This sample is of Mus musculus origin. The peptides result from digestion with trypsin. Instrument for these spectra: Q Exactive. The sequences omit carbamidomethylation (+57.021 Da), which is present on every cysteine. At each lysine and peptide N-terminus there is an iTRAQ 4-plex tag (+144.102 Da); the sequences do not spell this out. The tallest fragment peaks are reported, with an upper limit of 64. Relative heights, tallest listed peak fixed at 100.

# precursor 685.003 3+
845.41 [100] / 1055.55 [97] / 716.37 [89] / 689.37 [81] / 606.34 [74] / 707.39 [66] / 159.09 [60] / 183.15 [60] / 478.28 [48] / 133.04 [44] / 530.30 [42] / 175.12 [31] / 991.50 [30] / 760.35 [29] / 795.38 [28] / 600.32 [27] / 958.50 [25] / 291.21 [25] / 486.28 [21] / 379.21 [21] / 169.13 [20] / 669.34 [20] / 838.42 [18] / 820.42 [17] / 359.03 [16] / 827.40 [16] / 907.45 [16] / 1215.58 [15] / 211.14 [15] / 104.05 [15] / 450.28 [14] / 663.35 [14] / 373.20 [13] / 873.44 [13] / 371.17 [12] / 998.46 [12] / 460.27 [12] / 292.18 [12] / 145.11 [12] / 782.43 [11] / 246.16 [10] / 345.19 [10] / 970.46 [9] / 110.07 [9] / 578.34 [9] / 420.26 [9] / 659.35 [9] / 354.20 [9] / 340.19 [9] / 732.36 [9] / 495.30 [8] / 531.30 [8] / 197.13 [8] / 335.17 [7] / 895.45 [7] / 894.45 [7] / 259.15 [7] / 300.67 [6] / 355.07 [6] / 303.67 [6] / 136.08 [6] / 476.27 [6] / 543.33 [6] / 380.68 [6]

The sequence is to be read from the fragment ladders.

The precursor at m/z 685.003 with charge 3+ has a neutral mass of 2051.987 Da.

y series, reading in from the C-terminus, initial value water plus a proton (19.018):
y1 175.12: +156.10 = R
y2 246.16: +71.04 = A
y 530.30: +284.14 = a gap that may be F + H, or Q + R (this step gives no order)
y 659.35: +129.05 = E
y 716.37: +57.02 = G
y 845.41: +129.04 = E
y 958.50: +113.09 = L/I
y 1055.55: +97.05 = P
y 1215.58: +160.03 = C(+57.02)
The last y ion falls 837.41 short of MH+, which corresponds to an open gap

b series, reading in from the N-terminus, initial value a proton (1.007):
b1 292.18: +291.17 = F with the terminal +144.10
b2 379.21: +87.03 = S
b3 478.28: +99.07 = V
b4 606.34: +128.06 = Q
b5 707.39: +101.05 = T
b6 838.42: +131.03 = M
b7 998.46: +160.04 = C(+57.02)

Putting the steps together: FSVQTMCPLEGE[284.14 Da]AR. This is not a full sequence. Any L could be I.

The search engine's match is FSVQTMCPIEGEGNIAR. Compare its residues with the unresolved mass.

284.14 Da is GNI, whose residues add up to 284.148.
Total: 2051.989 Da calculated, 2051.987 Da from the precursor.

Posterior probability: 99%
Assignments: 175.12 is y1, 246.16 is y2, 530.30 is y5, 659.35 is y6, 716.37 is y7, 845.41 is y8, 958.50 is y9, 1055.55 is y10, 1215.58 is y11, 292.18 is b1, 379.21 is b2, 478.28 is b3, 606.34 is b4, 707.39 is b5, 838.42 is b6, 998.46 is b7, 827.40 is y8-H2O, 460.27 is b3-H2O, 689.37 is b5-H2O, 820.42 is b6-H2O, 450.28 is a3, 578.34 is a4, 970.46 is a7, 183.15 is internal-PI-CO, 211.14 is internal-PI, 340.19 is internal-PIE, 371.17 is internal-CPI, 104.05 is Imm-M, 133.04 is Imm-C(cam), 145.11 is cleaved tag